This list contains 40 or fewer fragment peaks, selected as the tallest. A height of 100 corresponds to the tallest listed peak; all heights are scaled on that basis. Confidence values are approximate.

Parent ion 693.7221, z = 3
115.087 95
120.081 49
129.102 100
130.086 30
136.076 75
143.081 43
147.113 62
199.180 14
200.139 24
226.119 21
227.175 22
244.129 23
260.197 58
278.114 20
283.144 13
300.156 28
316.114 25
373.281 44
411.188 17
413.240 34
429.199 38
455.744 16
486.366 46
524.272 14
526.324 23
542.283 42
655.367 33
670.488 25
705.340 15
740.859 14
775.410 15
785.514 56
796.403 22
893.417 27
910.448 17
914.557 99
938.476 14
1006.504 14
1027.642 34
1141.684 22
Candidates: {"[+42.0106]-VDKN[+0.9840]KFYNIEDAILLLK": "high"}
Precursor mass error: +7.0 ppm
Cleavages seen: 10 of 16
Precursor neutral mass: 2078.144 Da
Order not fixed by the main ion series: V1-Y7
Peaks accounted for: y1 (147.11), y2 (260.20), y3 (373.28), y4 (486.37), y6 (670.49), y7 (785.51), y8 (914.56), y9 (1027.64), y10 (1141.68), b11++ (705.34), b12++ (740.86), y1-H2O (129.10), y1-NH3 (130.09), internal IL-CO (199.18), internal IL (227.18), internal DK (244.13), internal YN (278.11), internal DAI (300.16), internal EDA (316.11), internal DAIL (413.24), internal IEDA (429.20), immonium F (120.08), immonium Y (136.08)

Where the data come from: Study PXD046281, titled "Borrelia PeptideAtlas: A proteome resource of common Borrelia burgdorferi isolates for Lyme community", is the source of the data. The sample was prepared from Borreliella burgdorferi. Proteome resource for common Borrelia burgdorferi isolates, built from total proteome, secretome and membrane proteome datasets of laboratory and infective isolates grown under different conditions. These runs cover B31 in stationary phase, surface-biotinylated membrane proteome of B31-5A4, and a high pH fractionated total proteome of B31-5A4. Sample details: run type: fraction series; strain: B31-5A4; extract: total proteome, high pH reversed-phase fractionation; fraction: fraction 10.